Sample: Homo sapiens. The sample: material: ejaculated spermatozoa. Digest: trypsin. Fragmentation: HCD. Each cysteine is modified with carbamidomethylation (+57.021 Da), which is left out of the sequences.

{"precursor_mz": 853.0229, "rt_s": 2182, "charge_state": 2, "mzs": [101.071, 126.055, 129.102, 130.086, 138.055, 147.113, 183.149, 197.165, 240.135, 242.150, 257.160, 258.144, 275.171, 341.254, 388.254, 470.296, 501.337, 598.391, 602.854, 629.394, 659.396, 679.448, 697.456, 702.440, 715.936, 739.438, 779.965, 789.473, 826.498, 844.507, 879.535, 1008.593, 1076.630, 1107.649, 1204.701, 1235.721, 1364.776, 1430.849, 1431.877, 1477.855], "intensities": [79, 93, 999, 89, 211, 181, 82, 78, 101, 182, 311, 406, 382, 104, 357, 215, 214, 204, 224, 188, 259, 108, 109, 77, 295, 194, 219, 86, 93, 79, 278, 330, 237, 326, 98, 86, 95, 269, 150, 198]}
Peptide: KVIEKVQ(deam)HIQLLQK (confidence 99%)
Modified residues: deamidation on Q7 | Molecular formula: C78H137N21O21 | Calculated monoisotopic mass: 1704.0298 Da | Backbone bonds with an ion: 11 of 13 | Source protein: Fibrinogen alpha chain (FGA, P02671) | Measured neutral mass: 1704.031 Da
Identified fragments:
y(1)-H2O	129.102
y(2)-NH3	258.144
y(2)	275.171
y(3)	388.254
y(9)	1107.649
y(2)-H2O	257.160
b(12)²⁺	715.936
y(7)	879.535
b(11)²⁺	659.396
b(9)	1076.630
b(10)²⁺	602.854
b(13)²⁺	779.965
b(4)	470.296
y(4)	501.337
b(5)	598.391
y(12)	1477.855
y(12)²⁺	739.438
y(5)	629.394
int(IQ)	242.150
y(1)	147.113
b(6)	697.456
b(6)-H2O	679.448
b(3)	341.254
b(10)	1204.701
y(11)	1364.776
b(7)	826.498
y(1)-NH3	130.086
imm. Q	101.071
precursor-NH3²⁺	844.507